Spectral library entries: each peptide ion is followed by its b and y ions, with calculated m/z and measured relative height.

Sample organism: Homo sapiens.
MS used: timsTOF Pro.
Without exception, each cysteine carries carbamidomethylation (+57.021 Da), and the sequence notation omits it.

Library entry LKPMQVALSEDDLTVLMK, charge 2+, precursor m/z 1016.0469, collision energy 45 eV
moz 391.237 | y 71 | annotation y3
moz 490.306 | y 73 | annotation y4
moz 591.353 | y 53 | annotation y5
moz 598.338 | y 58 | annotation b5
moz 697.407 | y 23 | annotation b6
moz 768.444 | y 77 | annotation b7
moz 881.528 | y 100 | annotation b8
moz 934.491 | y 16 | annotation y8
moz 1097.602 | y 40 | annotation b10
moz 1150.566 | y 76 | annotation y10
moz 1263.650 | y 19 | annotation y11
moz 1334.687 | y 66 | annotation y12

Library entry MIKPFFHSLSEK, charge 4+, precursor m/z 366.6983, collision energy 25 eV
moz 245.132 | y 34 | annotation b2
moz 276.155 | y 15 | annotation y2
moz 309.178 | y 15 | annotation b5++
moz 350.685 | y 100 | annotation y6++
moz 363.187 | y 58 | annotation y3
moz 373.227 | y 43 | annotation b3
moz 424.219 | y 55 | annotation y7++
moz 451.241 | y 18 | annotation b7++
moz 476.271 | y 80 | annotation y4
moz 497.753 | y 45 | annotation y8++
moz 546.280 | y 61 | annotation y9++
moz 563.304 | y 90 | annotation y5
moz 617.348 | y 8 | annotation b5
moz 700.362 | y 47 | annotation y6
moz 764.416 | y 31 | annotation b6
moz 847.431 | y 31 | annotation y7
moz 994.499 | y 56 | annotation y8
moz 1091.552 | y 23 | annotation y9

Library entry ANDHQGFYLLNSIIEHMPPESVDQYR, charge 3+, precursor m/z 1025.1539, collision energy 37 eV
moz 438.173 | y 65 | annotation b4
moz 545.762 | y 27 | annotation y9++
moz 566.232 | y 58 | annotation b5
moz 581.268 | y 52 | annotation y4
moz 679.812 | y 100 | annotation y11++
moz 680.336 | y 45 | annotation y5
moz 680.818 | y 35 | annotation b12++
moz 737.360 | y 39 | annotation b13++
moz 800.875 | y 83 | annotation y13++
moz 926.952 | y 12 | annotation b16++
moz 933.385 | y 45 | annotation b8
moz 992.473 | y 20 | annotation b17++
moz 993.464 | y 23 | annotation y8
moz 1014.496 | y 49 | annotation y17++
moz 1040.999 | y 37 | annotation b18++
moz 1046.469 | y 26 | annotation b9
moz 1071.038 | y 24 | annotation y18++
moz 1090.516 | y 30 | annotation y9
moz 1247.097 | y 54 | annotation b22++

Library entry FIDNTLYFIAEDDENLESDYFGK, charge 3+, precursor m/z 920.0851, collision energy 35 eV
moz 204.134 | y 62 | annotation y2
moz 261.160 | y 33 | annotation b2
moz 351.203 | y 64 | annotation y3
moz 376.187 | y 65 | annotation b3
moz 490.230 | y 52 | annotation b4
moz 514.266 | y 57 | annotation y4
moz 536.751 | y 41 | annotation y9++
moz 591.277 | y 100 | annotation b5
moz 629.293 | y 27 | annotation y5
moz 658.786 | y 16 | annotation y11++
moz 704.361 | y 81 | annotation b6
moz 716.299 | y 24 | annotation y12++
moz 716.325 | y 52 | annotation y6
moz 816.339 | y 79 | annotation y14++
moz 845.368 | y 99 | annotation y7
moz 867.425 | y 51 | annotation b7
moz 872.881 | y 47 | annotation y15++
moz 946.415 | y 28 | annotation y16++
moz 958.452 | y 12 | annotation y8
moz 1014.493 | y 63 | annotation b8
moz 1027.947 | y 30 | annotation y17++
moz 1072.495 | y 26 | annotation y9
moz 1084.489 | y 47 | annotation y18++
moz 1127.577 | y 80 | annotation b9
moz 1135.013 | y 23 | annotation y19++
moz 1192.034 | y 41 | annotation y20++
moz 1198.614 | y 52 | annotation b10
moz 1201.537 | y 33 | annotation y10
moz 1316.564 | y 13 | annotation y11
moz 1327.657 | y 12 | annotation b11
moz 1442.684 | y 65 | annotation b12